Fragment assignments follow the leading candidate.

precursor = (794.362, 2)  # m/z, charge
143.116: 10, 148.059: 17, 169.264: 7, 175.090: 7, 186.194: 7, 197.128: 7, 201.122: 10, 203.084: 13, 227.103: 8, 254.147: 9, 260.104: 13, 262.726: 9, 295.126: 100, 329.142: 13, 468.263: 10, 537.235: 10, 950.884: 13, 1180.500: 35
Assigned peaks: y1 at 148.06 | y2 at 295.13 | b2 at 203.08 | b3 at 260.10 | b11 at 1180.50 | a2 at 175.09 | internal VND at 329.14
Top candidate: AMGIMNSFVNDIFE (good, 90%)
Chemical formula: C70H106N16O22S2
Monoisotopic mass: 1586.7109 Da
Explained intensity: 67%
Bonds covered: 5 of 13
Peptide ends: one end was not made by the enzyme
Order not fixed by the main ion series: A1-M2, I4-D11

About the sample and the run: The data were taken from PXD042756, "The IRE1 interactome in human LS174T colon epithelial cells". Derived from Homo sapiens. Sample conditions: strain: LS174T; material: colon epithelial cell line. The protease here was trypsin. MS instrument: Q Exactive. Processing: isotope clusters collapsed and converted to charge 1; other peaks left as measured.